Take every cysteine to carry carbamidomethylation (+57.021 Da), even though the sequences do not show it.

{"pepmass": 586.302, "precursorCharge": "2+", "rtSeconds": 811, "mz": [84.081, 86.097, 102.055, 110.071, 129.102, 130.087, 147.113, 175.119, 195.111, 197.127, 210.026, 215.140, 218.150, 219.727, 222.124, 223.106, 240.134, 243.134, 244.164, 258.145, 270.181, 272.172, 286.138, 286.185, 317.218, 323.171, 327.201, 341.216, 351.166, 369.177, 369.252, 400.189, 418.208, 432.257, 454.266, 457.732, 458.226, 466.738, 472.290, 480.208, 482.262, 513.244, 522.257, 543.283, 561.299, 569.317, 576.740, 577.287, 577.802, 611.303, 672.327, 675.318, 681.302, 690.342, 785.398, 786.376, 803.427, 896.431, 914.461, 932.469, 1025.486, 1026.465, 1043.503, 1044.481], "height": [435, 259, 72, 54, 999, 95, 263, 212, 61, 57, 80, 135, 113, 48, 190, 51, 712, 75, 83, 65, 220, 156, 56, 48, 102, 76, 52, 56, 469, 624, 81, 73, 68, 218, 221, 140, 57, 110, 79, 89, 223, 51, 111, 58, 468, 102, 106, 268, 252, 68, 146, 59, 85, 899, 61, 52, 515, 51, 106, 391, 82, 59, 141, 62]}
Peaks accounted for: {"147.113": "y1", "432.257": "y3", "561.299": "y4", "690.342": "y5", "803.427": "y6", "932.469": "y7", "466.738": "y7 2+", "240.134": "b2", "369.177": "b3", "482.262": "b4", "611.303": "b5", "1025.486": "b8", "513.244": "b8 2+", "129.102": "y1-H2O", "130.087": "y1-NH3", "258.145": "y2-H2O", "543.283": "y4-H2O", "672.327": "y5-H2O", "914.461": "y7-H2O", "457.732": "y7-H2O 2+", "458.226": "y7-NH3 2+", "222.124": "b2-H2O", "223.106": "b2-NH3", "351.166": "b3-H2O", "454.266": "a4", "215.140": "internal EI-CO", "243.134": "internal EI", "84.081": "immonium K-NH3", "86.097": "immonium L/I", "102.055": "immonium E"}
Suggested sequence: [Gln->pyro-Glu]-QKEIEEREK, firm, 99%
PTMs: cyclisation to pyroglutamate on the N-terminus
Calculated mass: 1170.5881 Da
Intensity explained: 71%
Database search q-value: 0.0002
Taxon: Homo sapiens
Neutral mass: 1170.589 Da

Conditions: The sample was sourced from Homo sapiens. Sample conditions: treatment: bait: biotinylated LINC00955 RNA probe. The enzyme used for digestion was trypsin. Instrument: Q Exactive HF (fragmentation by HCD).